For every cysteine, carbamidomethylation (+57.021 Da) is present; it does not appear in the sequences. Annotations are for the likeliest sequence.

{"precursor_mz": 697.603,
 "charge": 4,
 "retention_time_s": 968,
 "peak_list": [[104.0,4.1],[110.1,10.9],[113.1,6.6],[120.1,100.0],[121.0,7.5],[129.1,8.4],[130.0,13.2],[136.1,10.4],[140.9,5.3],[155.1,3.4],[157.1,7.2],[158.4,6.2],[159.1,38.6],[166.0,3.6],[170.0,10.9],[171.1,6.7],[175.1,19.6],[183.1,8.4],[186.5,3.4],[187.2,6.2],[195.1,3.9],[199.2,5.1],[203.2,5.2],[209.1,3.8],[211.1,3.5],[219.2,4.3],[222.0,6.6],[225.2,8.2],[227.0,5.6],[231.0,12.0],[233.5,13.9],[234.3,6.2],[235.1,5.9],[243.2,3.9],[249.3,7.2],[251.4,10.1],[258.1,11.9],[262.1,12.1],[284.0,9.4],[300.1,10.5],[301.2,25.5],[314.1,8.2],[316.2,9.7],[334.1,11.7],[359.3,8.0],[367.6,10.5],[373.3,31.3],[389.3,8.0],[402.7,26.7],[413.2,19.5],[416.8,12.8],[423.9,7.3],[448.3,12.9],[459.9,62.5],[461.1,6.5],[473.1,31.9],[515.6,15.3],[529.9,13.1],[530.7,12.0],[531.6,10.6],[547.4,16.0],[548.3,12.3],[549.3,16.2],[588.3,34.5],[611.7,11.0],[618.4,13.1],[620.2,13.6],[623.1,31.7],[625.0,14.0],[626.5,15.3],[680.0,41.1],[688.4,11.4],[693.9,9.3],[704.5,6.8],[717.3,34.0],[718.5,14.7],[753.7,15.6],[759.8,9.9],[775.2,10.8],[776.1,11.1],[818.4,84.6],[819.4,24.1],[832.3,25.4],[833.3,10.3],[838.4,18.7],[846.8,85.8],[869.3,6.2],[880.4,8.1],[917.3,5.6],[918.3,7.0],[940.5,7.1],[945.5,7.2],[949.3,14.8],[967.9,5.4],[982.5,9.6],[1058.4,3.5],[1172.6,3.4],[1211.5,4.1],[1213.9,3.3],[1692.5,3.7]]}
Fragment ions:
ion	m/z
imm. M	104.0
imm. F	120.1
a(1)	129.1
imm. Y	136.1
y(1)-H2O	157.1
imm. W	159.1
y(1)	175.1
y(3)²⁺	187.2
y(2)-H2O	258.1
y(6)²⁺	359.3
y(3)	373.3
b(7)²⁺	416.8
b(3)	448.3
y(4)	459.9
b(8)²⁺	473.1
b(9)²⁺	529.9
b(4)	547.4
y(5)	588.3
a(5)	618.4
b(10)²⁺	623.1
b(11)²⁺	680.0
y(6)	717.3
b(12)²⁺	753.7
y(7)	818.4
y(7) M+1	819.4
b(7)	832.3
b(7) M+1	833.3
b(21)³⁺ or b(14)-NH3²⁺	838.4
b(14)²⁺	846.8
b(8)	945.5
y(8)	949.3
y(10)	1211.5
Leading candidate: RKYVVGELIWNFADFMTEQSPTR (confidence 0.99)
Calculated monoisotopic mass: 2786.3850 Da; Bond coverage: 17 of 22; Neutral mass: 2786.383 Da

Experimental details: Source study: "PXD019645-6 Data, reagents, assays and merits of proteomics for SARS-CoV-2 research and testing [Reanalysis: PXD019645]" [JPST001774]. The proteins underwent trypsin digestion. Instrument: Orbitrap Fusion Lumos. Expect fragment mass errors of up to 0.5 m/z.